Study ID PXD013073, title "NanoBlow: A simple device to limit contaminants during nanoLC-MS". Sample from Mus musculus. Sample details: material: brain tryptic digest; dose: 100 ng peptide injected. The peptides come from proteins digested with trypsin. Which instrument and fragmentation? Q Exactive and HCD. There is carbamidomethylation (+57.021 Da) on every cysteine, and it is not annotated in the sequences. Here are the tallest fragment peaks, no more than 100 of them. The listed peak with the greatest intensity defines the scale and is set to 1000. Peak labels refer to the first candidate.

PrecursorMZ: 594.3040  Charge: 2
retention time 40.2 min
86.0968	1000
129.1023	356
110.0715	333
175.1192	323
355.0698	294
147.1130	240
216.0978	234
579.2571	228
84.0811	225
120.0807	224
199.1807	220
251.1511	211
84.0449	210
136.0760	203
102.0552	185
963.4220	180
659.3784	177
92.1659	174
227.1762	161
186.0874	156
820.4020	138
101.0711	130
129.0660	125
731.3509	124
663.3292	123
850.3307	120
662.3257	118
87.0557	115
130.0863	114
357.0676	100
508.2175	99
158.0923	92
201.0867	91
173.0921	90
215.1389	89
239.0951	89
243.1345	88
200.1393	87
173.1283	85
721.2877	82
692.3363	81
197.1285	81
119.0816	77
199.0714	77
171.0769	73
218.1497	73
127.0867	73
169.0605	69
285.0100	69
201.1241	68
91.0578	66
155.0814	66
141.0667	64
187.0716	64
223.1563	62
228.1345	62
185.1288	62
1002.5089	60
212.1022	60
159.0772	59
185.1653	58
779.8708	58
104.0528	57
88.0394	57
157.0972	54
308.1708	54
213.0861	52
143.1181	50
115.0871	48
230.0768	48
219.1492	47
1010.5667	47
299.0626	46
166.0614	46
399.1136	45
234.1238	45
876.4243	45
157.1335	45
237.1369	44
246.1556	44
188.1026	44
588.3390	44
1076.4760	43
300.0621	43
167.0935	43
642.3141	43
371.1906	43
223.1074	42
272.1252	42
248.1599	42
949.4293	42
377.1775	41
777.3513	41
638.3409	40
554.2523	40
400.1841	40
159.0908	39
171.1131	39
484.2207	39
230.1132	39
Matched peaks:
* 147.1130 = y(1) +K
* 218.1497 = y(2) +A
* 588.3390 = y(5) +QEI
* 659.3784 = y(6) +A
* 1002.5089 = y(9) +DDI
* 186.0874 = b(2) +AN
* 129.1023 = y(1)-H2O
* 130.0863 = y(1)-NH3
* 200.1393 = y(2)-H2O
* 201.1241 = y(2)-NH3
* 169.0605 = b(2)-NH3
* 399.1136 = b(4)-NH3
* 158.0923 = a(2)
* 371.1906 = internal QEI
* 84.0449 = E-H2O immonium
* 84.0811 = K-NH3 immonium
* 86.0968 = L/I immonium
* 87.0557 = N immonium
* 88.0394 = D immonium
* 101.0711 = Q immonium
* 102.0552 = E immonium
Assignment: ANDDIAQEIAK
Match probability: 99%
Also possible: none close
Modifications: none
Chemical formula: C49H82N14O20
Calculated monoisotopic mass: 1186.5830 Da
Matched intensity: 33%
Cleavages seen: 5 of 10
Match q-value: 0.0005
Species: Mus musculus
Measured neutral mass: 1186.593 Da